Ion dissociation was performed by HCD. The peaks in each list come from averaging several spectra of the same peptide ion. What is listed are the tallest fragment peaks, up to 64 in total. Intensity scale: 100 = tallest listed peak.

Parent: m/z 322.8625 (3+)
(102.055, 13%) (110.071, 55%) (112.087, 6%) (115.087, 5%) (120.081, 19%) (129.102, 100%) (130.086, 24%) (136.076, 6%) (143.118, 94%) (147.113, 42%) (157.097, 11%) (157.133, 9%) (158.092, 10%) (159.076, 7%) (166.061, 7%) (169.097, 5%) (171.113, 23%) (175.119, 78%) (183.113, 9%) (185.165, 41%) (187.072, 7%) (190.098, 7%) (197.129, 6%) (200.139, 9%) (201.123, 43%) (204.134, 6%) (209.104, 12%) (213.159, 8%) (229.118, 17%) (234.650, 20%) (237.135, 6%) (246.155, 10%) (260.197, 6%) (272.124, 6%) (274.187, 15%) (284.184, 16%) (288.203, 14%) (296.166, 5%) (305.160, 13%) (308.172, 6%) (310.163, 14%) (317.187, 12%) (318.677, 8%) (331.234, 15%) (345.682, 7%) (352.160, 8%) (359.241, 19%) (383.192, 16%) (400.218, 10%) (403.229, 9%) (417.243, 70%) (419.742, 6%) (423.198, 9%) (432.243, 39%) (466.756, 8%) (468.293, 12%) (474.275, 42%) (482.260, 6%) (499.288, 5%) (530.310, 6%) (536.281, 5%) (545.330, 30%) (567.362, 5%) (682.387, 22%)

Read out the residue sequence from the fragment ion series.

The precursor sits at m/z 322.8625 with charge 3+, so the neutral mass is 965.566 Da.

y fragments, read from the C-terminus, starting with one water and one proton (19.018):
y1 147.113: +128.095 = K
y2 260.197: +113.084 = L/I
y3 331.234: +71.037 = A
y4 468.293: +137.059 = H
y5 567.362: +99.069 = V
y6 682.387: +115.025 = D
From the final y ion to the whole peptide (MH+): 284.19 = a gap consistent with K + R

From a start of one proton (1.007), the b ions read from the N-terminal end:
b 400.218: +399.211 = a stretch of undetermined residues
b 499.288: +99.070 = V

Result: <284.19>DVHALK, incomplete where a mass is shown. L is written for L/I.

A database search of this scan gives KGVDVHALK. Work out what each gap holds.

284.19 = KGV (calculated 284.185)
Peptide mass: 965.566 Da (calculated).

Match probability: 0.99
Ions assigned: y1 147.113; y2 260.197; y3 331.234; y4 468.293; y4²⁺ 234.650; y5 567.362; y5²⁺ 284.184; y6 682.387; y8²⁺ 419.742; b4 400.218; b5 499.288; b6²⁺ 318.677; y1-H2O 129.102; y1-NH3 130.086; b2-NH3 169.097; b4-NH3 383.192; b5-NH3 482.260; b6-NH3²⁺ 310.163; b7-NH3²⁺ 345.682; precursor-NH3³⁺ 317.187; int GVD 272.124; int VHA 308.172; int DVH 352.160; int DVHA 423.198; immonium H 110.071